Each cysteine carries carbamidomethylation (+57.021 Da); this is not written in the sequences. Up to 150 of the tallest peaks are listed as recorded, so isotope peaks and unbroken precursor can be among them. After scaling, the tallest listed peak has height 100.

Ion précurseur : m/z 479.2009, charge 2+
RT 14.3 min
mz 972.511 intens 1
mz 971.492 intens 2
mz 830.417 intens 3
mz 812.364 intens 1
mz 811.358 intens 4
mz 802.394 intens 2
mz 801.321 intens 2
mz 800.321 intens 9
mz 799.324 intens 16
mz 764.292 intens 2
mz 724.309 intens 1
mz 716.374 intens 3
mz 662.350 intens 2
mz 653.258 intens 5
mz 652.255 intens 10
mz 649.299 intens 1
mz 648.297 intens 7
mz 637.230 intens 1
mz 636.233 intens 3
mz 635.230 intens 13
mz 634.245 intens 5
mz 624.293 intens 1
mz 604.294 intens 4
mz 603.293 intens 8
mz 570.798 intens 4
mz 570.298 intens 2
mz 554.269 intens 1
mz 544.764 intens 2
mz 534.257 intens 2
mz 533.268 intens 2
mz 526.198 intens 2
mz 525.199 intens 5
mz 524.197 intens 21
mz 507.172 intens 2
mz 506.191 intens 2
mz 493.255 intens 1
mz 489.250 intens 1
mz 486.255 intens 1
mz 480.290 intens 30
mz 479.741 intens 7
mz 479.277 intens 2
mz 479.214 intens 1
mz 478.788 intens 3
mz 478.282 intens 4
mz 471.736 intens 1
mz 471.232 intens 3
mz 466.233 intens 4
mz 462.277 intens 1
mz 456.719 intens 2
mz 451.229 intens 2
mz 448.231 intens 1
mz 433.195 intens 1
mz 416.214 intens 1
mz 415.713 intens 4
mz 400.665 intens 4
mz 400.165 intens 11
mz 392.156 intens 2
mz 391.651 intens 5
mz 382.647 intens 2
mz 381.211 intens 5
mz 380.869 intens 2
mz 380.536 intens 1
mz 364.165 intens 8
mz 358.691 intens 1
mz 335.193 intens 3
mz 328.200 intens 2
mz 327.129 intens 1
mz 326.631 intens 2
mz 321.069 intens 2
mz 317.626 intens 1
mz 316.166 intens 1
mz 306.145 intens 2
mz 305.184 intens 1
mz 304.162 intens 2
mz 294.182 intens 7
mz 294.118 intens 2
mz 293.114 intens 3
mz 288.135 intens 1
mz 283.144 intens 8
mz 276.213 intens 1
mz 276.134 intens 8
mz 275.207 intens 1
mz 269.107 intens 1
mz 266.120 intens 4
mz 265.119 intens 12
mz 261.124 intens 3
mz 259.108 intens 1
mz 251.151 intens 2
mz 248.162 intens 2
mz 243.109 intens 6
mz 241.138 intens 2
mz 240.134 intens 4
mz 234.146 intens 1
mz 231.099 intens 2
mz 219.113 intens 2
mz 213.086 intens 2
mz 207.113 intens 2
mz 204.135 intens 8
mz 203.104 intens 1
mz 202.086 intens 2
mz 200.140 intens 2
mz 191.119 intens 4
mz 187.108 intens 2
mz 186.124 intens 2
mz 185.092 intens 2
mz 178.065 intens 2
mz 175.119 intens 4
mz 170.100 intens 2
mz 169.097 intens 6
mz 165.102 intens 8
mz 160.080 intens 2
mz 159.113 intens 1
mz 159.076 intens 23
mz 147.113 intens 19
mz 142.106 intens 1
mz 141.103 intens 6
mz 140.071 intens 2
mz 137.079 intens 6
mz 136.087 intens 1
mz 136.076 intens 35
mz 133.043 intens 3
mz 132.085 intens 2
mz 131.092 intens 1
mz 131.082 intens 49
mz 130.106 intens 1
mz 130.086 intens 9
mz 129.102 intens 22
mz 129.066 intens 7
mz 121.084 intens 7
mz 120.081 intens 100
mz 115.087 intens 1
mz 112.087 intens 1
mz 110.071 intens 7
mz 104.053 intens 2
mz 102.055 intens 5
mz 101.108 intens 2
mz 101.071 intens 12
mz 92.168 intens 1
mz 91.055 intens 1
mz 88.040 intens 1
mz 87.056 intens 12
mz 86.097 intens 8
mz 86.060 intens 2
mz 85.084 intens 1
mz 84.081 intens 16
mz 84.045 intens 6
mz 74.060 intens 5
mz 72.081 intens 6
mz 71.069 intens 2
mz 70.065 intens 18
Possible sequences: {"SAFQCCGK": "secure"}
Modified residues: only the fixed ones
Calculated monoisotopic mass: 956.3844 Da
Share of listed intensity explained: 53%
Cleavages seen: 6 of 7
Fragment annotation: y1 = 147.113, y2 = 204.135, y3 = 364.165, y4 = 524.197, y5 = 652.255, y5 2+ = 326.631, y6 = 799.324, y6 2+ = 400.165, b2 = 159.076, b3 = 306.145, y1-H2O = 129.102, y1-NH3 = 130.086, y2-H2O = 186.124, y2-NH3 = 187.108, y4-NH3 = 507.172, y5-NH3 = 635.230, y6-NH3 2+ = 391.651, b3-H2O = 288.135, a2 = 131.082, int(AF-CO) = 191.119, int(AF) = 219.113, int(FQ) = 276.134, int(CC) = 321.069, imm. Q-NH3 = 84.045, imm. K-NH3 = 84.081, imm. Q = 101.071, imm. K = 101.108, imm. F = 120.081, imm. C(cam) = 133.043, imm. K-NH3 iso1 = 85.084, imm. F iso1 = 121.084, y1-H2O iso1 = 130.106, y1-NH3 iso1 = 131.092, a2 iso1 = 132.085, b2 iso1 = 160.080, y5 2+ iso1 = 327.129, y6-NH3 2+ iso1 = 392.156, y6 2+ iso1 = 400.665, y4 iso1 = 525.199, y4 iso2 = 526.198, y5-NH3 iso1 = 636.233, y5-NH3 iso2 = 637.230, y5 iso1 = 653.258, y6 iso1 = 800.321, y6 iso2 = 801.321

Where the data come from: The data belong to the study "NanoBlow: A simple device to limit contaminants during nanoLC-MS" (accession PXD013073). Source species: Mus musculus. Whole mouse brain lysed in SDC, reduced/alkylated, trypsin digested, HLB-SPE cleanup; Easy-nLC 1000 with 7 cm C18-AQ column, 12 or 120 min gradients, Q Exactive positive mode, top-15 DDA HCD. Recorded for this sample: material: brain tryptic digest; dose: 100 ng peptide injected. Enzymatic digestion was performed using trypsin. MS/MS on Q Exactive, fragmentation by HCD.